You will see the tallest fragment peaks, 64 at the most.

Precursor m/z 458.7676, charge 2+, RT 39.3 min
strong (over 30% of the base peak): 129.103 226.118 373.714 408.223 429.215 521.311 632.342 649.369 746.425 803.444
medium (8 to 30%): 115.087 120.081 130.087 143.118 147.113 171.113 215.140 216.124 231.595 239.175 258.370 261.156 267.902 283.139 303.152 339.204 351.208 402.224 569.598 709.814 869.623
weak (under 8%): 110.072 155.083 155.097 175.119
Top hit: LGPQLFNK
Reliability: 99%
Also possible: n/a
Chemical formula: C43H69N11O11 | Theoretical neutral mass: 915.5178 Da | Error: +3.1 ppm | Explained intensity: 77% | Bonds covered: 7 of 7 | Neutral mass: 915.521 Da | Order not shown by the fragments: none
Assigned peaks:
m/z 120.081: imm. F
m/z 129.103: y1-H2O+
m/z 130.087: y1-NH3+
m/z 143.118: a2+
m/z 147.113: y1+
m/z 155.083: GP internal
m/z 171.113: b2+
m/z 226.118: PQ internal
m/z 261.156: y2+
m/z 283.139: GPQ internal
m/z 339.204: PQL internal
m/z 373.714: y6++
m/z 402.224: y7++
m/z 408.223: y3+
m/z 521.311: y4+
m/z 632.342: y5-NH3+
m/z 649.369: y5+
m/z 746.425: y6+
m/z 803.444: y7+

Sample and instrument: The sample is from Homo sapiens. The fragments were produced by HCD.